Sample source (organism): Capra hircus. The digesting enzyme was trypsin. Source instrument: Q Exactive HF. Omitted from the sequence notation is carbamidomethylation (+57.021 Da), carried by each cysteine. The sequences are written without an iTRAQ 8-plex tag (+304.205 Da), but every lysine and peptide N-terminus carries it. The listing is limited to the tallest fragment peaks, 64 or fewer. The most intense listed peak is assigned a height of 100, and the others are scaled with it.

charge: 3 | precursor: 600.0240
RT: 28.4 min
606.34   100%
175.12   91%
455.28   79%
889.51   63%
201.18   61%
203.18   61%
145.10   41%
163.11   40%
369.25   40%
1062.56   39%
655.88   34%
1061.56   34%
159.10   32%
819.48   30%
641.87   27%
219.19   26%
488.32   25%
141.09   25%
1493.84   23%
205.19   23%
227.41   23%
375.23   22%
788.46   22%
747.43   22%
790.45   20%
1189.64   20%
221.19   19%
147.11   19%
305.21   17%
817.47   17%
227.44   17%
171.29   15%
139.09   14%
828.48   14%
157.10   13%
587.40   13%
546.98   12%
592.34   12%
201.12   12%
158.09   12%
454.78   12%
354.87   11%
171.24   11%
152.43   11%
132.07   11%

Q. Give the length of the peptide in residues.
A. 11 residues in total.

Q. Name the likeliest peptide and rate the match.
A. {"KGDTSNVITVR": 0.99}

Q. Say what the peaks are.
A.
y1-NH3	158.09
y1	175.12
TV internal	201.12
b1²⁺	369.25
y3	375.23
b3²⁺	455.28
y4	488.32
y5	587.40
b6²⁺	606.34
b7²⁺	655.88
y7	788.46
y8	889.51
y10	1061.56
y10 M+1	1062.56

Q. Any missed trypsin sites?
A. 1: after K1.

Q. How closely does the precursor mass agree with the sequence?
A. Theoretical m/z = 600.0263, thus error = -3.8 ppm.

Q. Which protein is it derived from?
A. threonine--tRNA ligase (TARS3, A0A8C2SJD3), residues 242 to 252.